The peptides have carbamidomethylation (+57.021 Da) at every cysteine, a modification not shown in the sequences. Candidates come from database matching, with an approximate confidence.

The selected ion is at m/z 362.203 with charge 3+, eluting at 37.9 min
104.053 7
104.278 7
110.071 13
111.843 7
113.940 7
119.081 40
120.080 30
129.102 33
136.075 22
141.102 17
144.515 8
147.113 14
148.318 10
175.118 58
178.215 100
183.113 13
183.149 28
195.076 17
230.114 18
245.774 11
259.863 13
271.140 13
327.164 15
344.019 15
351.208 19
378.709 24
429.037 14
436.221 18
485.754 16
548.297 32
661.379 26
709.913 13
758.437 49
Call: TQPPLMK[GG]R
Probability: 99%
Intensity explained: 28%
Bonds covered: 5 of 7
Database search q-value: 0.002
Protein's organism: Homo sapiens
Precursor neutral mass: 1083.587 Da
Residues whose order the peaks leave open: T1-Q2, M6-K7
Fragment annotation: 104.053 is imm(M), 175.118 is y1+, 230.114 is b2+, 327.164 is b3+, 548.297 is y3+, 661.379 is y4+, 758.437 is y5+

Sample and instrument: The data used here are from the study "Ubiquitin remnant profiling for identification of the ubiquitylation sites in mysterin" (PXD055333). This one is from Homo sapiens. Sample conditions: strain: HEK293T; material: cells; genotype: mysterin ATPase mutant (K2426A/K2775A) overexpression; extract: K-ε-GG ubiquitin remnant peptide enrichment. Digestion of the proteins employed trypsin. Instrument: Orbitrap Fusion Lumos; fragmentation: HCD.